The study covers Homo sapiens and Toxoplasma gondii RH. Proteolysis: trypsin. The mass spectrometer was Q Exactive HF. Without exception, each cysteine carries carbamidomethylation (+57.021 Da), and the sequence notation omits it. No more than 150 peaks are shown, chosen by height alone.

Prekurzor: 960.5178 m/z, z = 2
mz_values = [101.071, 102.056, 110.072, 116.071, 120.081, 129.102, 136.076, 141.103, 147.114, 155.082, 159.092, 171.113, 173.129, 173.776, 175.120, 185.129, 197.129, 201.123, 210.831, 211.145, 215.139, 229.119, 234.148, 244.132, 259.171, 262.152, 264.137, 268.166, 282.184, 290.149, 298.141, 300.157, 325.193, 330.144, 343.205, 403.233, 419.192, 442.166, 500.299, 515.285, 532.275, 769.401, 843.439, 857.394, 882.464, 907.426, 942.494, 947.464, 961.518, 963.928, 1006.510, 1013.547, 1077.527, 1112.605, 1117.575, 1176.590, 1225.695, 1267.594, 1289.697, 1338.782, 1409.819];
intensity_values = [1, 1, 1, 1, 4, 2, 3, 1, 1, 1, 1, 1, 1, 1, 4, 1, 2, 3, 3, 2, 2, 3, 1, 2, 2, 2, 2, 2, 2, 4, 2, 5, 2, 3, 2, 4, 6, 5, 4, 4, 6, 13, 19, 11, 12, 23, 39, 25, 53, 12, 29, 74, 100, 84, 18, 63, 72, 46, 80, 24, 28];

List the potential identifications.
VEAFALLVAVVEDM(+15.99)NKR
Posterior probability: 98%
Close rivals: none

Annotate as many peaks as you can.
immonium E: 102.056
immonium F: 120.081
y1: 175.120
a2: 201.123
b2: 229.119
AFA internal: 290.149
b3: 300.157
AFAL internal: 403.233
EAFA internal: 419.192
y4-CH4SO: 500.299
y7-CH4SO: 843.439
y7: 907.426
y8: 1006.510
y9-CH4SO: 1013.547
y9: 1077.527
y10-CH4SO: 1112.605
y10: 1176.590
y11-CH4SO: 1225.695
y11: 1289.697
y12-CH4SO: 1338.782
y13-CH4SO: 1409.819

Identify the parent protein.
HEAT repeat-containing protein (BN1205_026320, B6KJ39, Toxoplasma gondii), residues 188 to 204.

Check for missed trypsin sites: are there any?
Missed cleavages: 1; C-terminal to K16.